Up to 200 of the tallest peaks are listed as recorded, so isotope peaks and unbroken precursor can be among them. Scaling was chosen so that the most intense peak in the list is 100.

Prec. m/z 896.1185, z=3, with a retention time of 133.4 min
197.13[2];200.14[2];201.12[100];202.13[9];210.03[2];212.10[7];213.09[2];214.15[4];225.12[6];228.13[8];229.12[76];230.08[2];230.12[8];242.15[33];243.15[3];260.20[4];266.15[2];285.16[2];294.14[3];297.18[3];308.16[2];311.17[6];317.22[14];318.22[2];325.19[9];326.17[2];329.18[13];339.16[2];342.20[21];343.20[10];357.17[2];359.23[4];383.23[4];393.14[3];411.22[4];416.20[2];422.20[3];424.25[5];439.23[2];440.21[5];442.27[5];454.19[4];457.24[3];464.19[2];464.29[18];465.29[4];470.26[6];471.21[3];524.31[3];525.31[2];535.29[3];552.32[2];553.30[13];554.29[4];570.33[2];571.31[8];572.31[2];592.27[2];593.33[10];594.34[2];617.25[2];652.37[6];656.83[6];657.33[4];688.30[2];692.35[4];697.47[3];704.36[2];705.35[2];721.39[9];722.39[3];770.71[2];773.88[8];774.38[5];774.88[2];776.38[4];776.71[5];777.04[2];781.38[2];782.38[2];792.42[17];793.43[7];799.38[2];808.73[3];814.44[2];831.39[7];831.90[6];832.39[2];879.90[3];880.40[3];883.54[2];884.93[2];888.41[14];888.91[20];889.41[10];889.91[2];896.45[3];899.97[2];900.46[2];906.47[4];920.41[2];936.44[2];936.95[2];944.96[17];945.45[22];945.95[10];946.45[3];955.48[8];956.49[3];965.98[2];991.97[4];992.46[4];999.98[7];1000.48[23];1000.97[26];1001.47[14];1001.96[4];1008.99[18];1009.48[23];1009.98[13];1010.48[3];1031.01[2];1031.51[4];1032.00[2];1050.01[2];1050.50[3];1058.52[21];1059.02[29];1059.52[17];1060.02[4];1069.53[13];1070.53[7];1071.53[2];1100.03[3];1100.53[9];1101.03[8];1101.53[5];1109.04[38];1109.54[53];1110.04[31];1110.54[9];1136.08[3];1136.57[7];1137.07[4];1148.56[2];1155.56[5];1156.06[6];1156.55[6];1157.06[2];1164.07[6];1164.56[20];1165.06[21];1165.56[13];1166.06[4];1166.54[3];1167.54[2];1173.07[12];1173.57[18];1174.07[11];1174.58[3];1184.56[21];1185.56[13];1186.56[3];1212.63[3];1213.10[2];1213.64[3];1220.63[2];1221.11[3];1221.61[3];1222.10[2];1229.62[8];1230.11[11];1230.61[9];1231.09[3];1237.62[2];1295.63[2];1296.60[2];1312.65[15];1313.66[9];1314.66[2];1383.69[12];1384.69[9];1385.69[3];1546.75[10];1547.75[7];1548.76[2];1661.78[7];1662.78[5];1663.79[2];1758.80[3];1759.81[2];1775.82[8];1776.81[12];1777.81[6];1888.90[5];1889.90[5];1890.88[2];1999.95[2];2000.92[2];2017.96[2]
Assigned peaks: 260.20 y2 +IK, 317.22 y3 +G, 464.29 y4 +F, 593.33 y5 +E, 721.39 y6 +Q, 792.42 y7 +A, 955.48 y8 +Y, 1069.53 y9 +N, 1184.56 y10 +D, 1312.65 y11 +K, 656.83 y11^2, 1383.69 y12 +A, 692.35 y12^2, 1546.75 y13 +Y, 773.88 y13^2, 1661.78 y14 +D, 831.39 y14^2, 1775.82 y15 +N, 888.41 y15^2, 1888.90 y16 +L, 944.96 y16^2, 1008.99 y17^2 +Q, 1058.52 y18^2 +V, 1109.04 y19^2 +T, 1173.07 y20^2 +Q, 782.38 y20^3, 1229.62 y21^2 +L, 229.12 b2 +DI, 342.20 b3 +L, 470.26 b4 +Q, 571.31 b5 +T, 704.36 y6-NH3, 1166.54 y10-H2O, 1295.63 y11-NH3, 1758.80 y15-NH3, 879.90 y15-NH3^2, 936.44 y16-NH3^2, 1999.95 y17-NH3, 999.98 y17-H2O^2, 1000.48 y17-NH3^2, 1050.01 y18-NH3^2, 1100.03 y19-H2O^2, 1100.53 y19-NH3^2, 1164.07 y20-H2O^2, 1164.56 y20-NH3^2, 1221.11 y21-NH3^2, 553.30 b5-H2O, 652.37 b6-H2O, 201.12 a2, 442.27 a4, 200.14 internal AK, 214.15 internal LQ-CO, 228.13 internal VQ, 230.08 internal ND, 242.15 internal LQ, 311.17 internal QTV-H2O, 325.19 internal LQT-H2O, 329.18 internal QTV, 343.20 internal LQT, 393.14 internal NDY, 457.24 internal QTVQ, 202.13 a2 isotope, 243.15 internal LQ isotope, 318.22 y3 isotope, 465.29 y4 isotope, 572.31 b5 isotope, 594.34 y5 isotope, 657.33 y11^2 isotope, 722.39 y6 isotope, 774.38 y13^2 isotope, 774.88 y13^2 2nd isotope, 793.43 y7 isotope, 831.90 y14^2 isotope, 832.39 y14^2 2nd isotope, 880.40 y15-NH3^2 isotope, 888.91 y15^2 isotope, 889.41 y15^2 2nd isotope, 889.91 y15^2 3rd isotope, 936.95 y16-NH3^2 isotope, 945.45 y16^2 isotope, 945.95 y16^2 2nd isotope, 946.45 y16^2 3rd isotope, 956.49 y8 isotope, 1000.97 y17-NH3^2 isotope, 1001.47 y17-NH3^2 2nd isotope, 1009.48 y17^2 isotope, 1009.98 y17^2 2nd isotope, 1010.48 y17^2 3rd isotope, 1050.50 y18-NH3^2 isotope, 1059.02 y18^2 isotope, 1059.52 y18^2 2nd isotope, 1060.02 y18^2 3rd isotope, 1070.53 y9 isotope, 1071.53 y9 2nd isotope, 1101.03 y19-NH3^2 isotope, 1101.53 y19-NH3^2 2nd isotope, 1109.54 y19^2 isotope, 1110.04 y19^2 2nd isotope, 1110.54 y19^2 3rd isotope, 1165.06 y20-NH3^2 isotope, 1165.56 y20-NH3^2 2nd isotope, 1166.06 y20-NH3^2 3rd isotope, 1167.54 y10-H2O isotope, 1173.57 y20^2 isotope, 1174.07 y20^2 2nd isotope, 1174.58 y20^2 3rd isotope, 1185.56 y10 isotope, 1186.56 y10 2nd isotope, 1221.61 y21-NH3^2 isotope, 1222.10 y21-NH3^2 2nd isotope, 1230.11 y21^2 isotope, 1230.61 y21^2 2nd isotope, 1313.66 y11 isotope, 1314.66 y11 2nd isotope, 1384.69 y12 isotope, 1385.69 y12 2nd isotope, 1547.75 y13 isotope, 1548.76 y13 2nd isotope, 1662.78 y14 isotope, 1663.79 y14 2nd isotope, 1759.81 y15-NH3 isotope, 1776.81 y15 isotope, 1777.81 y15 2nd isotope, 1889.90 y16 isotope
Call: DILQTVQLNDYAKDNYAQEFGIK (firm, 99%)
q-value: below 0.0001
Neutral mass: 2685.334 Da

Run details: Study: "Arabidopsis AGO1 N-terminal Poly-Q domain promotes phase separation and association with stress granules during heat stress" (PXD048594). Organism(s): Arabidopsis thaliana. Conditions of this sample: material: seedlings, GFP immunoprecipitate. The proteins were cleaved with trypsin. The experiment used Q Exactive Plus as its mass spectrometer.